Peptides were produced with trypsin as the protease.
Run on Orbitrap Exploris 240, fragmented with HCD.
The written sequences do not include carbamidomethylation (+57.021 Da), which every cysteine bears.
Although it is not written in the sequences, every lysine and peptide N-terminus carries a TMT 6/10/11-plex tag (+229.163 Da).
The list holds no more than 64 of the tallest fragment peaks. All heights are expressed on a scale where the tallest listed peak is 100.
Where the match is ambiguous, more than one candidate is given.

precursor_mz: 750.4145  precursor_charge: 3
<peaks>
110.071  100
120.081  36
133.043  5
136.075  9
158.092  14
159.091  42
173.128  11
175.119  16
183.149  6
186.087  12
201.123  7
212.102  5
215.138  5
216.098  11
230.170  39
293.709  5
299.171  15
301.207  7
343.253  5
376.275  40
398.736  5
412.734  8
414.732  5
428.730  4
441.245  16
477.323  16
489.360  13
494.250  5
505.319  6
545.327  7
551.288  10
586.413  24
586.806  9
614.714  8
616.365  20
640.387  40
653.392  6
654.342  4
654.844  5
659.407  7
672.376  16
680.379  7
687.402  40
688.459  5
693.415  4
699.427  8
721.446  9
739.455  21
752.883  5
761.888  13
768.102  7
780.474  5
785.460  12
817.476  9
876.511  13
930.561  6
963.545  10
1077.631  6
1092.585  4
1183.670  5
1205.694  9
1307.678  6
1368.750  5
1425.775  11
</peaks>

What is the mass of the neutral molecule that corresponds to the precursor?
The value is 2248.222 Da, the product of (m/z − 1.00728) and 3.

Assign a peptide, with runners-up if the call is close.
  APFAAHGYGAFLTLSILDR 0.99

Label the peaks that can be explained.
imm H at 110.071, imm F at 120.081, imm Y at 136.075, y1-NH3 at 158.092, y1 at 175.119, cleaved tag at 230.170, b1 at 301.207, b6^2 at 412.734, b7^2 at 441.245, b3 at 545.327, b9^2 at 551.288, b10^2 at 586.806, b4 at 616.365, a5 at 659.407, b5 at 687.402, y7 at 817.476, y8 at 930.561, y9 at 1077.631, y11 at 1205.694, y12 at 1368.750, y13 at 1425.775

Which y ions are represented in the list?
y1, y7, y8, y9, y11, y12 and y13.